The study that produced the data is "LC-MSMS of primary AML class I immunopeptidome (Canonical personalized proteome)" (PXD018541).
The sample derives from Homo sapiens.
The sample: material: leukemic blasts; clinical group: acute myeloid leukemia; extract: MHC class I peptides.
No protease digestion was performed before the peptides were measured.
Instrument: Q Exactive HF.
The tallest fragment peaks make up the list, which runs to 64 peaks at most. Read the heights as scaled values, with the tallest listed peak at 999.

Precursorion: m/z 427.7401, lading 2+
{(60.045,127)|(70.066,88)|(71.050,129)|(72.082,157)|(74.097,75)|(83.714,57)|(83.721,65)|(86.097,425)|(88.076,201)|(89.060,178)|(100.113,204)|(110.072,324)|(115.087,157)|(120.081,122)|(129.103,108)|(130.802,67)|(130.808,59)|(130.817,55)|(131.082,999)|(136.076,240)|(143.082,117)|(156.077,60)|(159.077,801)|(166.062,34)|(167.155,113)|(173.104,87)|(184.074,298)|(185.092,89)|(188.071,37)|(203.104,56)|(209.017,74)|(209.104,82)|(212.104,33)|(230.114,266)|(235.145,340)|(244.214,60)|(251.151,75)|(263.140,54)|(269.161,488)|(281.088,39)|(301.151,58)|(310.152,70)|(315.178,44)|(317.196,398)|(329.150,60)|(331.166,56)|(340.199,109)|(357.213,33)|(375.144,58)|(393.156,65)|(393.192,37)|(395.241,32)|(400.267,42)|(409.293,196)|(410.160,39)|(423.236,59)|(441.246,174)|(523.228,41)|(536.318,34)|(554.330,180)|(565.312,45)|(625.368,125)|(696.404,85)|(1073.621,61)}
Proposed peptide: SAAALTAHL
Confidence: very strong
Modifications: none | Molecular formula: C37H63N11O12 | Cleavages seen: 6 of 8 | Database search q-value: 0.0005 | Order not shown by the fragments: S1-A2, H8-L9
Labelled peaks: 131.082 [a2], 159.077 [b2], 269.161 [y2], 86.097 [imm(L/I)], 110.072 [imm(H)], 230.114 [b3], 554.330 [y5], 441.246 [y4], 115.087 [AA-CO internal], 60.045 [a1], 625.368 [y6], 143.082 [AA internal], 340.199 [y3], 696.404 [y7], 209.104 [AH internal], 251.151 [y2-H2O], 310.152 [TAH internal], 423.236 [y4-H2O], 301.151 [b4], 536.318 [y5-H2O], 212.104 [b3-H2O], 357.213 [AALT internal]